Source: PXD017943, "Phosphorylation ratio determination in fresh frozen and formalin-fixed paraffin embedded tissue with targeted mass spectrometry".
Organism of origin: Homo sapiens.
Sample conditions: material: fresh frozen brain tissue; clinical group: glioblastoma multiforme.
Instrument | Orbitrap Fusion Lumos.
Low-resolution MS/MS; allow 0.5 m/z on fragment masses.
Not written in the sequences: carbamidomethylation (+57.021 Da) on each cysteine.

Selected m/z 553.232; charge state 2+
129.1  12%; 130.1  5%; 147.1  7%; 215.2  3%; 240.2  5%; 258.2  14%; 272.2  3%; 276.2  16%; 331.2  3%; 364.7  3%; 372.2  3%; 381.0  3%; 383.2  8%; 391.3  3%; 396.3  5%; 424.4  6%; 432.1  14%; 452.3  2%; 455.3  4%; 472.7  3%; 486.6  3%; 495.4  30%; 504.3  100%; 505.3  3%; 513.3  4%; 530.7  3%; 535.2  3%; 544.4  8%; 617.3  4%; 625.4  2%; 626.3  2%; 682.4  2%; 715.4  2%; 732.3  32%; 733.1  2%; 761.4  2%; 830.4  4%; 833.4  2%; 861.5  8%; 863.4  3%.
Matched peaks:
ion	m/z
y1 +K	147.1
y2 +E	276.2
y3 +D	391.3
b2 +RD	272.2
b5 +YS[Phospho]I	715.4
b6 +D	830.4
y2-H2O	258.2
b5-H3PO4	617.3
b6-H3PO4	732.3
b7-H3PO4	861.5
y1-H2O or a1	129.1
parent-H2O(2+)	544.4
Sequence: RDYS[Phospho]IDEK
Confidence: confident, 99%
Not ruled out: none close
Elemental formula: C43H69N12O20P
Matched intensity: 33%
Bond coverage: 4 of 7
Protein match: Voltage-dependent calcium channel beta subunit-associated regulatory protein (CBARP, Q8N350)
Position in protein: 538-545
Organism: Homo sapiens
Measured neutral mass: 1104.449 Da